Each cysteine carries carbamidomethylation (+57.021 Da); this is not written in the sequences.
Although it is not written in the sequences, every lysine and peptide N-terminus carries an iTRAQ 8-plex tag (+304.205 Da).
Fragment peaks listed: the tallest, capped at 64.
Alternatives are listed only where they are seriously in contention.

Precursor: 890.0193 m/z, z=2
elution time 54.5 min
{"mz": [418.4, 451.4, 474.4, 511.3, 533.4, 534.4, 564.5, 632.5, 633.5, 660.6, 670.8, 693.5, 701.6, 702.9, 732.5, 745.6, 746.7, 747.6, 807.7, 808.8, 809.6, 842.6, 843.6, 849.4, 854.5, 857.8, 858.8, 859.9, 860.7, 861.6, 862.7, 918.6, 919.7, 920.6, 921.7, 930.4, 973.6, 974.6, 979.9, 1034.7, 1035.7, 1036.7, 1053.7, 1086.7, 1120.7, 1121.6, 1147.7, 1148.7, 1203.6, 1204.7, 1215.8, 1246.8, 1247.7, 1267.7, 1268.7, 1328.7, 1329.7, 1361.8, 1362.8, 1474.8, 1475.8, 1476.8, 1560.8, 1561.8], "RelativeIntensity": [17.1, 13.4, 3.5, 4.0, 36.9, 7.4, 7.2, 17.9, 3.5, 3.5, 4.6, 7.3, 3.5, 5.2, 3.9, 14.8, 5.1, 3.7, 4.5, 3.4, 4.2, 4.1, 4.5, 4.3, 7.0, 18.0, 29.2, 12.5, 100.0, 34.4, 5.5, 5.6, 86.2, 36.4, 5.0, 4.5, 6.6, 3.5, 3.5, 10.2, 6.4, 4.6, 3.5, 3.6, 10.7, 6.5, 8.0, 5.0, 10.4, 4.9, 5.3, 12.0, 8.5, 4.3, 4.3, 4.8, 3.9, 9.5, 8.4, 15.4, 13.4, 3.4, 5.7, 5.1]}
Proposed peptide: IDVLDPEELK - 99%
Modifications: only the fixed ones; Elemental formula: C66[13C]14H135N17[15N]2O25; Monoisotopic mass: 1778.0287 Da; Share of listed intensity explained: 67%; Backbone bonds with an ion: 8 of 9; Order not fixed by the main ion series: P6-E7
Marked peaks: 451.4 = y1, 564.5 = y2, 693.5 = y3, 919.7 = y5, 1034.7 = y6, 1147.7 = y7, 1246.8 = y8, 1361.8 = y9, 418.4 = b1, 533.4 = b2, 632.5 = b3, 745.6 = b4, 860.7 = b5, 1086.7 = b7, 1215.8 = b8, 1328.7 = b9, 842.6 = b5-18, 843.6 = b5-17, 534.4 = b2 isotope, 633.5 = b3 isotope, 746.7 = b4 isotope, 861.6 = b5 isotope, 920.6 = y5 isotope, 1035.7 = y6 isotope, 1148.7 = y7 isotope, 1247.7 = y8 isotope, 1329.7 = b9 isotope, 1362.8 = y9 isotope

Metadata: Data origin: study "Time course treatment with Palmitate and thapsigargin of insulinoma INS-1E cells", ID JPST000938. This sample is of Rattus rattus origin. Sample conditions: material: INS-1E insulinoma cells; strain: INS-1E. Digested with trypsin. Acquisition details: instrument LTQ Orbitrap Velos, fragmentation CID. Expect fragment mass errors of up to 0.5 m/z.